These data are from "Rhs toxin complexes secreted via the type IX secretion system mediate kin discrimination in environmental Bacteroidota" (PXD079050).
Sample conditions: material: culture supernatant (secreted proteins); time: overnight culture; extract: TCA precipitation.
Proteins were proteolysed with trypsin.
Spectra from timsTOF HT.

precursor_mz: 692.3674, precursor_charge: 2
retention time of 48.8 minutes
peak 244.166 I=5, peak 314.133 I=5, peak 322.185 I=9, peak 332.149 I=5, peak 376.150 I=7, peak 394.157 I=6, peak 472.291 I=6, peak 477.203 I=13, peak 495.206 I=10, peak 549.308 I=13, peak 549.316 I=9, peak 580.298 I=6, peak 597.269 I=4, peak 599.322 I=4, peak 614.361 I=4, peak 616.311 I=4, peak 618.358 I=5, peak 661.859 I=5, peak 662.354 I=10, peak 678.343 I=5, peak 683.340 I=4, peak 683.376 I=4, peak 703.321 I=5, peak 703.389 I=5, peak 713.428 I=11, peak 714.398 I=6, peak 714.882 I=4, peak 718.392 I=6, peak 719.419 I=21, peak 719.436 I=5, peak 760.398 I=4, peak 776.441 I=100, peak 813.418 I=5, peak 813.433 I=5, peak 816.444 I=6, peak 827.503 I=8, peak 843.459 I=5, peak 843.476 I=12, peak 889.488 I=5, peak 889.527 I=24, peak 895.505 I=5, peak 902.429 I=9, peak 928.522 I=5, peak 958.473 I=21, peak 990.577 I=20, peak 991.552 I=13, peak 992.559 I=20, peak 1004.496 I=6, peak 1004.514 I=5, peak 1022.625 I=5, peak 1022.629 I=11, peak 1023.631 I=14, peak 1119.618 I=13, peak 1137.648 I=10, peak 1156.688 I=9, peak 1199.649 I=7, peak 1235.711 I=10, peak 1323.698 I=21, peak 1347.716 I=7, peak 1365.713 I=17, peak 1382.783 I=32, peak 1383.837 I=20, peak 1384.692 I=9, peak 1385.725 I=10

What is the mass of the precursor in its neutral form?
(m/z − 1.00728) × 2 = 1382.720 Da.

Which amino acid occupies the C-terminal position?
Arginine, symbol R.

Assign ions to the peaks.
322.185	y2
549.316	y5
719.419	y7
776.441	y8
889.527	y9
990.577	y10
1119.618	y11
394.157	b3
495.206	b4
376.150	b3-H2O
477.203	b4-H2O

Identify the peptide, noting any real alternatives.
1. YTETIGGIGGLFR | 0.99